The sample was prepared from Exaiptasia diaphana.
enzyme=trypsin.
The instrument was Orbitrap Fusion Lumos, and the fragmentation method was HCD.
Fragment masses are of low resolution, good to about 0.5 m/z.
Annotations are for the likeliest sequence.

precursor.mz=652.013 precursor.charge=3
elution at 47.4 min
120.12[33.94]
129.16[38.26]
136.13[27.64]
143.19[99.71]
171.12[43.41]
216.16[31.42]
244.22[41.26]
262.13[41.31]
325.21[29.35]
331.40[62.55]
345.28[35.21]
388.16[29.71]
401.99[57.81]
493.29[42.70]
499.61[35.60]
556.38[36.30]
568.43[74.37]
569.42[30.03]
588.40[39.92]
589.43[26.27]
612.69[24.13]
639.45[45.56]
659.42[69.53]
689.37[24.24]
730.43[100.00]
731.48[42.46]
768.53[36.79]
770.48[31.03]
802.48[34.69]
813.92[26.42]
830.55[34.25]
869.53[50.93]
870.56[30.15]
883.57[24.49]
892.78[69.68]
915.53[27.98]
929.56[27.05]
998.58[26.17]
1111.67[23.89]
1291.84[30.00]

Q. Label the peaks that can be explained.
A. 730.43: y8+ | 659.42: y7+ | 639.45: b12-H2O++ or b6-NH3+ | 731.48: y8+ isotope | 588.40: y6+ | 129.16: a1+ | 556.38: b10++ | 499.61: b9++ | 802.48: y16++ | 120.12: immonium F | 770.48: b7+ | 388.16: y4+ | 883.57: b8+ | 612.69: b11++ | 1111.67: b10+

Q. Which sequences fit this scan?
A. RPPGFTNLNNLAAAEVGGR
How sure: very strong

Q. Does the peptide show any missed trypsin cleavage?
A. The peptide contains none.

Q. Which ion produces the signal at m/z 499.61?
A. You are looking at b9++ at m/z 499.61, which corresponds to the first 9 residues (RPPGFTNLN), charge 2+.